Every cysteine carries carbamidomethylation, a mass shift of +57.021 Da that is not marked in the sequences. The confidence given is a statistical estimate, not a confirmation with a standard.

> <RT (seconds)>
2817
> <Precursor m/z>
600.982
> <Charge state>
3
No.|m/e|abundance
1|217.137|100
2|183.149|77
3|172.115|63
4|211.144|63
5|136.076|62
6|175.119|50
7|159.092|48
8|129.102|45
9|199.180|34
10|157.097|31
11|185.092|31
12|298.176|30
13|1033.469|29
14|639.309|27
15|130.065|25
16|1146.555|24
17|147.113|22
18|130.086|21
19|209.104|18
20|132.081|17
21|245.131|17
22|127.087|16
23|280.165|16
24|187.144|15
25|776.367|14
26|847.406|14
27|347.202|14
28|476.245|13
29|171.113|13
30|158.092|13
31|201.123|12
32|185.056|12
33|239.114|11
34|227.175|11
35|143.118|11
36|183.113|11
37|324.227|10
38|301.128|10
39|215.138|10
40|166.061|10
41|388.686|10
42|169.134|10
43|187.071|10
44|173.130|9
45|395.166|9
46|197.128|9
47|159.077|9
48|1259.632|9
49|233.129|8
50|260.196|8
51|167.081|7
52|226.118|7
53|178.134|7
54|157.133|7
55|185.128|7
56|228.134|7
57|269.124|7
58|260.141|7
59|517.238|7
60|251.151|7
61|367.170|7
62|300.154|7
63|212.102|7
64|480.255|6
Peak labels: 217.137 a2, 136.076 immonium Y, 175.119 y1, 298.176 int LSP, 1033.469 y9, 639.309 y5, 1146.555 y10, 245.131 b2, 280.165 int LSP-18, 776.367 y6, 847.406 y7, 347.202 y3, 476.245 y4, 158.092 y1-17, 324.227 int PLI, 388.686 y6(2+), 395.166 int GEAH, 1259.632 y11, 517.238 y9(2+), 300.154 int LGE
Matches:
1. MLSPLILGEAHYETAR [0.99]
Calculated monoisotopic mass: 1799.9240 Da | Share of listed intensity explained: 38% | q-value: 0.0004

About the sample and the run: Digestion of the proteins employed trypsin. Precursor fragmentation: HCD.